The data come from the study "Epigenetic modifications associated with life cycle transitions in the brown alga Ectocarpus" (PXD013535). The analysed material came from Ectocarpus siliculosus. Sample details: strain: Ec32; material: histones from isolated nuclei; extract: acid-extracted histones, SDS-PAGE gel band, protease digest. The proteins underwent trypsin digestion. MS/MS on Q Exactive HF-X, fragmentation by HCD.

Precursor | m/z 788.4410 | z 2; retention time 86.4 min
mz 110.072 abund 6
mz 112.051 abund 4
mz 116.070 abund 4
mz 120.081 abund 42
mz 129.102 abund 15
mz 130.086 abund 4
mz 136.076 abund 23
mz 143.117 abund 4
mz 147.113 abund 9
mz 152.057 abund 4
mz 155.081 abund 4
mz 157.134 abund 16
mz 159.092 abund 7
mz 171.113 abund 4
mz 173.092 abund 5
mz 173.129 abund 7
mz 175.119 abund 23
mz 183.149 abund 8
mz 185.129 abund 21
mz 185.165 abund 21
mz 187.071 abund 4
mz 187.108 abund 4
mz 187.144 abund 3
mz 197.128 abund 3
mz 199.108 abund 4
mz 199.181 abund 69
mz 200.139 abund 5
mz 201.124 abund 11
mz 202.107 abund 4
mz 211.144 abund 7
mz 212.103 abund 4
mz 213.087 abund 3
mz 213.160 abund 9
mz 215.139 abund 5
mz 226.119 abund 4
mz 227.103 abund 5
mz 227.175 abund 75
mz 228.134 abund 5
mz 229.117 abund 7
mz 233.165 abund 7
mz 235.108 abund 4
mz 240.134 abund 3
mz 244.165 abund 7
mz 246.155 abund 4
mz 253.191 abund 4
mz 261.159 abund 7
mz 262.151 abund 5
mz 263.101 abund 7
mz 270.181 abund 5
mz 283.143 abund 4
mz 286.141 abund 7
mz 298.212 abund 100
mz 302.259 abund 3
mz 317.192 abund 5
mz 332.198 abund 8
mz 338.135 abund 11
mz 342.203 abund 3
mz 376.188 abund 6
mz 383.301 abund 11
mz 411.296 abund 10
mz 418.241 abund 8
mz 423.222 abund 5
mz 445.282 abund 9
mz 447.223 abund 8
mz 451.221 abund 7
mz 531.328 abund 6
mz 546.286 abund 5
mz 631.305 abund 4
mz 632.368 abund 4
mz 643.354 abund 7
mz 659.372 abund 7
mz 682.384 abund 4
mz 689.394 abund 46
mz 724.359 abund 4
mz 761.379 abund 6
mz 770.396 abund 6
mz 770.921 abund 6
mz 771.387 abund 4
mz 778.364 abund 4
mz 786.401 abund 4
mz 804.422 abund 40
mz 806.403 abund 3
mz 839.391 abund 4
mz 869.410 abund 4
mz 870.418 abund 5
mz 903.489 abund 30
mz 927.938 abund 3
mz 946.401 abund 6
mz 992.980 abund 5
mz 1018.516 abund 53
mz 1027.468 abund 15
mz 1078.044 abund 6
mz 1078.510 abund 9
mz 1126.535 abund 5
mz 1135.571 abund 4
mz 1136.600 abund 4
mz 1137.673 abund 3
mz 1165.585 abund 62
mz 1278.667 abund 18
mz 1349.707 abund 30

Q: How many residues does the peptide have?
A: A total of 15 residues.

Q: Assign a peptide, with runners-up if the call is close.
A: IIALFDVDGTLTAAR [very high, 99%]

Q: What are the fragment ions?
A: 120.081 -> F immonium; 155.081 -> int. TA-H2O; 157.134 -> int. IA-CO; 173.092 -> int. TA; 175.119 -> y1; 185.129 -> int. IA; 187.144 -> int. TL-CO; 197.128 -> int. TL-H2O; 199.181 -> a2; 215.139 -> int. TL; 227.175 -> b2; 233.165 -> int. LF-CO; 235.108 -> int. FD-CO; 246.155 -> y2; 261.159 -> int. LF; 263.101 -> int. FD; 298.212 -> b3; 317.192 -> y3; 332.198 -> int. ALF; 376.188 -> int. LFD; 383.301 -> a4; 411.296 -> b4; 418.241 -> y4; 445.282 -> int. IALF; 447.223 -> int. ALFD; 531.328 -> y5; 632.368 -> y6; 689.394 -> y7; 804.422 -> y8; 903.489 -> y9; 1018.516 -> y10; 1165.585 -> y11; 1278.667 -> y12; 1349.707 -> y13

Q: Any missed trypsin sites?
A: No site was missed.

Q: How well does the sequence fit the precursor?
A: The calculated m/z comes out at 788.4407, for an error of +0.4 ppm.

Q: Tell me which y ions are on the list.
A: y1, y2, y3, y4, y5, y6, y7, y8, y9, y10, y11, y12 and y13.

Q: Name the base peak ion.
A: The annotation at m/z 298.212 is b3, which stands for the first 3 residues (IIA), charge 1+.